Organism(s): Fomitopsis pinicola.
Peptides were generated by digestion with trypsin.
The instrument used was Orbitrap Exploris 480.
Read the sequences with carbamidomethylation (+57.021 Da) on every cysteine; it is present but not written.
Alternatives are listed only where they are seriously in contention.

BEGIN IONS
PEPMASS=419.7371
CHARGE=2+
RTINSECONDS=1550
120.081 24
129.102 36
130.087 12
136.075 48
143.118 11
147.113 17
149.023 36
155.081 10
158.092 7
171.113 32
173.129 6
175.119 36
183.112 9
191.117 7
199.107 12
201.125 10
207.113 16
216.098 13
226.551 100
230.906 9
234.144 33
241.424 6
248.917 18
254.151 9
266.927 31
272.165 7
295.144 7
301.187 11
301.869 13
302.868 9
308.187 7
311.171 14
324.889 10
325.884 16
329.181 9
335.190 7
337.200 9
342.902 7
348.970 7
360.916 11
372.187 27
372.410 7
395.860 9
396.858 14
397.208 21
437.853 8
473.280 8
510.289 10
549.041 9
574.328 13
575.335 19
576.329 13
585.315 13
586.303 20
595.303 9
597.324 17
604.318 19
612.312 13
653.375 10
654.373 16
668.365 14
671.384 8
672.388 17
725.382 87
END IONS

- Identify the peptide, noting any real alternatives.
  #1 LGASLYSK (prob. 99%)

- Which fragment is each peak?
  y1-18 = 129.102, y1-17 = 130.087, Imm-Y = 136.075, a2 = 143.118, y1 = 147.113, b2 = 171.113, internal-GAS = 216.098, y2 = 234.144, a4 = 301.187, b4-18 = 311.171, b4 = 329.181, y3 = 397.208, y4 = 510.289, y5 = 597.324, y6 = 668.365, y7 = 725.382
Probably co-isolated: KADGPLPTANIR/3 at m/z 418.24, with y1 = 175.119, b4 = 372.187, y4 = 473.280, y5 = 574.328, y6 = 671.384